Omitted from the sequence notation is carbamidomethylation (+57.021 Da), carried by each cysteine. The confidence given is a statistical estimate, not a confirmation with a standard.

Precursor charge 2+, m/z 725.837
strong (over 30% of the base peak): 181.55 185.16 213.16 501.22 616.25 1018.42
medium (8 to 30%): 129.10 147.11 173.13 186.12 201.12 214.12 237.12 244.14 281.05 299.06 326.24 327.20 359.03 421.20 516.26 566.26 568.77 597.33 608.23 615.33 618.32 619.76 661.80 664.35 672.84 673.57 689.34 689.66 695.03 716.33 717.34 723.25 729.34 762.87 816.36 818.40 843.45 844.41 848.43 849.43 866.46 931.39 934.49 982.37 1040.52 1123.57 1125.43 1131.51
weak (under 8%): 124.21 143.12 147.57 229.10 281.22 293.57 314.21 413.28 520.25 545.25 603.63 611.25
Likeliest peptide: VLISDSLDP(+15.99)CCR
Certainty: 70%
Peaks accounted for: y4 608.23 | y5 +D 723.25 | y9 1125.43 | y10(2+) +I 619.76 | b2 +VL 213.16 | b3 +I 326.24 | b4 +S 413.28 | b6 +DS 615.33 | b8 +LD 843.45 | y10-17(2+) 611.25 | b6-18 597.33 | a2 185.16 | LIS internal 314.21

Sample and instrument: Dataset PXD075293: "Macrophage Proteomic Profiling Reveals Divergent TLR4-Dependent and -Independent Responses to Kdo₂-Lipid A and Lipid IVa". Species of origin: Mus musculus. Experimental condition: strain: immortalized bone-marrow-derived macrophages (iBMDM); material: cells; genotype: wild type; treatment: Pam3CSK4 priming then transfected Kdo2-lipid A (double stimulation); time: 6 h priming then 24 h transfection. Peptides were generated by digestion with trypsin. Fragmentation by HCD; spectra measured on LTQ Orbitrap Elite.